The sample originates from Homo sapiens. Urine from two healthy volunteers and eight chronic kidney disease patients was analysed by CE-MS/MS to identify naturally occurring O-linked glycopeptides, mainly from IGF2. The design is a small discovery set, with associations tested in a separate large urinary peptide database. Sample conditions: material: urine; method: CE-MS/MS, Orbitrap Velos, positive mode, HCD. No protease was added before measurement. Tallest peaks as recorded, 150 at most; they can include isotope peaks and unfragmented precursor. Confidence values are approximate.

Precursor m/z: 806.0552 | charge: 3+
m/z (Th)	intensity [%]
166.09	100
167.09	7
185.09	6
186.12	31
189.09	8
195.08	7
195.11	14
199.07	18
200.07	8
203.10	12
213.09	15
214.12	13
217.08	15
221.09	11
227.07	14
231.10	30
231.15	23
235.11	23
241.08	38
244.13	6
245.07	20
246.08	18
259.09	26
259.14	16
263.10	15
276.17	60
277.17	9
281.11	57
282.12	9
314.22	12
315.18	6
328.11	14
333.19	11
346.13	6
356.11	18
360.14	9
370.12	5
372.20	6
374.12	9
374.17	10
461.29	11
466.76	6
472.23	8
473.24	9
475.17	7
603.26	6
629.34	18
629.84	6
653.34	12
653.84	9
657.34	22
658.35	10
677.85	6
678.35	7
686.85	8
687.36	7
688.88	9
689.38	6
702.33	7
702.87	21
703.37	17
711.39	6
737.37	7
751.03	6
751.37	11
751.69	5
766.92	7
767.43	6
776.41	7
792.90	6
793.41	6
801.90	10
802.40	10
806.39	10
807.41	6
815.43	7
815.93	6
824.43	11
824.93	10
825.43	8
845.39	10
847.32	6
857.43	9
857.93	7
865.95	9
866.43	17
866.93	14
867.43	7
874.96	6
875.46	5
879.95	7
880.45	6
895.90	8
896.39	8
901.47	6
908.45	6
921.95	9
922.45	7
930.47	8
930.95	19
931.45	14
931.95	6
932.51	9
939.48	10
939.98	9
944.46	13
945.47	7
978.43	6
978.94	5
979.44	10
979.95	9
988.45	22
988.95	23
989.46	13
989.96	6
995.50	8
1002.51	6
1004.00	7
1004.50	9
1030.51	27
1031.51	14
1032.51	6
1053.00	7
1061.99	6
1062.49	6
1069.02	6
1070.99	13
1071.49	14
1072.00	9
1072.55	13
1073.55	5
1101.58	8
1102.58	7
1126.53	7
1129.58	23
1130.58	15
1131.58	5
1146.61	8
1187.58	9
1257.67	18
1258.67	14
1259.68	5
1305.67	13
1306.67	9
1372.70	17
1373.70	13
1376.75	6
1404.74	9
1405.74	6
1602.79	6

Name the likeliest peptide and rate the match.
FKGKWERPFEVKDTEEEDF
Confidence in the match: 0.99
Not ruled out: -

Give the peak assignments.
166.09 -> y1+; 276.17 -> b2+; 281.11 -> y2+; 241.08 -> int(EE-H2O); 186.12 -> int(KG); 231.10 -> int(TE); 259.09 -> int(EE); 231.15 -> b4++; 702.87 -> b11++; 245.07 -> int(ED); 199.07 -> int(DT-H2O); 703.37 -> b11++ 13C; 259.14 -> b2-NH3+; 217.08 -> int(DT); 263.10 -> y2-H2O+; 213.09 -> int(TE-H2O); 227.07 -> int(ED-H2O); 1071.49 -> y17++ 13C; 328.11 -> int(DTE-H2O); 1070.99 -> y17++; 1305.67 -> b10+; 314.22 -> int(KGK); 203.10 -> int(TE-CO); 653.34 -> b10++; 333.19 -> b3+; 461.29 -> b4+; 824.43 -> b13++; 939.48 -> b15++; 824.93 -> b13++ 13C; 374.17 -> int(PFE); 653.84 -> b10++ 13C; 865.95 -> b14-H2O++; 277.17 -> b2+ 13C; 1004.50 -> b16++ 13C; 932.51 -> b7+; 1306.67 -> b10+ 13C; 473.24 -> int(PFEV); 1404.74 -> b11+; 360.14 -> int(TEE); 282.12 -> y2+ 13C; 939.98 -> b15++ 13C; 1072.00 -> y17++ 13C2; 472.23 -> int(WER); 930.47 -> b15-H2O++; 825.43 -> b13++ 13C2; 189.09 -> int(DT-CO); 766.92 -> b12++; 1126.53 -> y18-NH3++; 815.43 -> b13-H2O++; 475.17 -> int(DTEE); 167.09 -> y1+ 13C; 1004.00 -> b16++; 776.41 -> b6+; 815.93 -> b13-H2O++ 13C; 1405.74 -> b11+ 13C; 315.18 -> b3-H2O+; 244.13 -> int(KD); 1061.99 -> y17-H2O++; 1062.49 -> y17-H2O++ 13C; 346.13 -> int(DTE); 767.43 -> b12++ 13C; 1376.75 -> a11+; 372.20 -> int(GKW); 466.76 -> b7++; 874.96 -> b14++; 978.43 -> y15++; 875.46 -> b14++ 13C

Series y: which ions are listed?
y1, y2, y15 and y17.

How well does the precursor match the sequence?
Error in ppm: +2.3 (calculated m/z 806.0534).

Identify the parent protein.
Alpha-1-antitrypsin (SERPINA1, P01009), residues 214 to 232.

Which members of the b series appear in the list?
b2, b3, b4, b6, b7, b10, b11, b12, b13, b14, b15 and b16.